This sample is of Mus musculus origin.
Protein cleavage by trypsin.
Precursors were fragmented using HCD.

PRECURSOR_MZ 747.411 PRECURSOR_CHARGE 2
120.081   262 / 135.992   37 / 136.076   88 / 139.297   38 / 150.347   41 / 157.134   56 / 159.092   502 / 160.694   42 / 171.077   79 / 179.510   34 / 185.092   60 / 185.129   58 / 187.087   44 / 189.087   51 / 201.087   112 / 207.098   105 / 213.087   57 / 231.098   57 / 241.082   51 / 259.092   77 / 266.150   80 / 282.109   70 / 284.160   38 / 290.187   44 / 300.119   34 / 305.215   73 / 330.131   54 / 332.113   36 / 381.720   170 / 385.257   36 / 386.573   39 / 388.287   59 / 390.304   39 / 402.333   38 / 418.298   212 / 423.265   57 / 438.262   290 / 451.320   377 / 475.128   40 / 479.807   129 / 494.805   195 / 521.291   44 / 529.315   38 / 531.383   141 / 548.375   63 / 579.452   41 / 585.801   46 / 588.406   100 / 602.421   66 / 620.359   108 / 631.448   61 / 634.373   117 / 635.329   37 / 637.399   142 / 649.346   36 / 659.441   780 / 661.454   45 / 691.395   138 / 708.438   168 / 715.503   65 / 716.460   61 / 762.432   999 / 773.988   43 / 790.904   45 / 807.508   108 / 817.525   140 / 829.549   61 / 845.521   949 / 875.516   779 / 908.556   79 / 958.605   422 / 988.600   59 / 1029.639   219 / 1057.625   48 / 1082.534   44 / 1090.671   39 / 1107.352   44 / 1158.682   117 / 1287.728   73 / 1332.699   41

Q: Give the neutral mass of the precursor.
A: From (m/z − 1.00728) × 2 we get 1492.807 Da.

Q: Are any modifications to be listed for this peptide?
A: Yes, as follows: a TMTpro tag on the N-terminus.

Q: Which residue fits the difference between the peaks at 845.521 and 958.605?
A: The difference is 113.084, which corresponds to leucine or isoleucine (L/I), residue mass 113.084.

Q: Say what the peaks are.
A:
- 207.098: y2 +TS
- 418.298: b1 +(+304.21)-I
- 531.383: b2 +L
- 588.406: b3 +G
- 659.441: b4 +A
- 845.521: b5 +W
- 958.605: b6 +L
- 1029.639: b7 +A
- 1158.682: b8 +E
- 1287.728: b9 +E
- 189.087: y2-H2O
- 390.304: a1
- 631.448: a4
- 817.525: a5
- 330.131: internal AEE
- 159.092: imm(W)
- 305.215: intact tag

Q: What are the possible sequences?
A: (+304.21)-ILGAWLAEETS [firm]

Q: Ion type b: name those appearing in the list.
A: b1, b2, b3, b4, b5, b6, b7, b8 and b9.

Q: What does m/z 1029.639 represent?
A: m/z 1029.639 is due to b7, that is, the first 7 residues (ILGAWLA), charge 1+.

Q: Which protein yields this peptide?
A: Neurochondrin (Ncdn, Q9Z0E0), residues 398 to 408.